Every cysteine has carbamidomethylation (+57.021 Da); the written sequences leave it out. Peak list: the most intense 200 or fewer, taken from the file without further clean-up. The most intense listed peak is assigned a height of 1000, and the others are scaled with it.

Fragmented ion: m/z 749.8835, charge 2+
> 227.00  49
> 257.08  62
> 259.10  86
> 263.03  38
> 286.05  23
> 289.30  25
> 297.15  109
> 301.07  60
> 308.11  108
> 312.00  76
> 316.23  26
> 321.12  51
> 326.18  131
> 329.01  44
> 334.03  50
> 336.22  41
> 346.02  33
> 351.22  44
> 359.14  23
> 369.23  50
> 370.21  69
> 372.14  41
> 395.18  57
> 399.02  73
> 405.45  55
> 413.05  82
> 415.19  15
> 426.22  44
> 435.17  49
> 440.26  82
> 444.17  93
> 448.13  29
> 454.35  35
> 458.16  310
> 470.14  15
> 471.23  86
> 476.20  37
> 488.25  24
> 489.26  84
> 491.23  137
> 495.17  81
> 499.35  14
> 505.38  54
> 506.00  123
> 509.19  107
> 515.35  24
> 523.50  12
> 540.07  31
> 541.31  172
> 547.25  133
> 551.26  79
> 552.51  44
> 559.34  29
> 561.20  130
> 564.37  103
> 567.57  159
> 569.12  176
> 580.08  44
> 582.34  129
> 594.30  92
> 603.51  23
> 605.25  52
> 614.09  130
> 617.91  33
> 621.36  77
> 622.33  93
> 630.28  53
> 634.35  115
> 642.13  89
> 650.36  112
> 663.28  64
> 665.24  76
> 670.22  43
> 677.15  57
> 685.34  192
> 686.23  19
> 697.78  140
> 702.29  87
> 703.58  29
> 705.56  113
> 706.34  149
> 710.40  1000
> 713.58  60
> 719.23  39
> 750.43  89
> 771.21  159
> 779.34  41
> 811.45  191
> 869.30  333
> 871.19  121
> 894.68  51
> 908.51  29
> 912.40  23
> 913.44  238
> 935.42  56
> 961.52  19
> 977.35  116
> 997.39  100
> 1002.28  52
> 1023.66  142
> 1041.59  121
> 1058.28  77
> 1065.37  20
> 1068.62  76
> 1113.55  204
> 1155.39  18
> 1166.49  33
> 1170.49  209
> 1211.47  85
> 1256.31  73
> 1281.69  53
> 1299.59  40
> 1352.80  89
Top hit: [Acetyl]-SAQEETTPARPAAK
Probability correct: 99%
PTMs: acetylation on the N-terminus | Chemical formula: C62H103N19O24 | Mass error: +6.7 ppm | Intensity explained: 32% | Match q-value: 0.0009 | Measured neutral mass: 1497.752 Da | Residues the ladder does not order: A2-Q3, E5-T6, P8-R10, A12-K14
Fragment assignments:
mz,ion
289.30,y3
301.07,a3
312.00,b3-NH3
369.23,y4-NH3
458.16,b4
569.12,b5-H2O
670.22,b6-H2O
685.34,y13 2+
710.40,y7
771.21,b7-H2O
811.45,y8
869.30,b8-NH3
1041.59,y10
1113.55,b10
1170.49,y11

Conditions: Sample origin: Leishmania donovani. Sample conditions: strain: HU3; material: promastigote cells; time: mid-logarithmic growth phase; medium: RPMI with 10% fetal bovine serum and hemin. Cleavage enzyme: trypsin. Mass spectrometer used: LTQ Orbitrap Velos. Expect fragment mass errors of up to 0.5 m/z.